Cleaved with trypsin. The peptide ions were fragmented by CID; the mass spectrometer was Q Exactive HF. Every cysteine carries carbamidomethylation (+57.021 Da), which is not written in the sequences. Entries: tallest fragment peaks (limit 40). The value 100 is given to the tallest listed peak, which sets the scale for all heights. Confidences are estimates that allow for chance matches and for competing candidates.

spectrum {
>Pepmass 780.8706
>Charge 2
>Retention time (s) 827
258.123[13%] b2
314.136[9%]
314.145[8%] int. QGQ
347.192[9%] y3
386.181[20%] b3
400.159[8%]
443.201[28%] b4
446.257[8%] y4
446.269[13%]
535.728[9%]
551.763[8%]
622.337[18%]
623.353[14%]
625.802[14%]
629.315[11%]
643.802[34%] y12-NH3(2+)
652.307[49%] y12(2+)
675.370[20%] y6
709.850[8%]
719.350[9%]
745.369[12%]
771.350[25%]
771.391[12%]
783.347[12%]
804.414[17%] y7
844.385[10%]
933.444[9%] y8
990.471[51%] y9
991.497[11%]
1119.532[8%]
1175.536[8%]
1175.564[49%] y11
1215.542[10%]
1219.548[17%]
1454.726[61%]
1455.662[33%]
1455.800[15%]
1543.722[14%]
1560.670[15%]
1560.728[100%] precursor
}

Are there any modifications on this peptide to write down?
No, none.

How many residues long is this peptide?
14 amino acid residues.

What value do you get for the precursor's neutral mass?
By the relation M = (m/z − 1.00728) × 2, M is 1559.727 Da.

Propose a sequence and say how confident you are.
AWQGQGEETQVEAK (99%)

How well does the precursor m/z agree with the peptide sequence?
The deviation from the calculated m/z of 780.8681 is +3.2 ppm.

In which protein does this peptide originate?
Adipocyte enhancer-binding protein 1 (Aebp1, Q640N1), residues 202 to 215.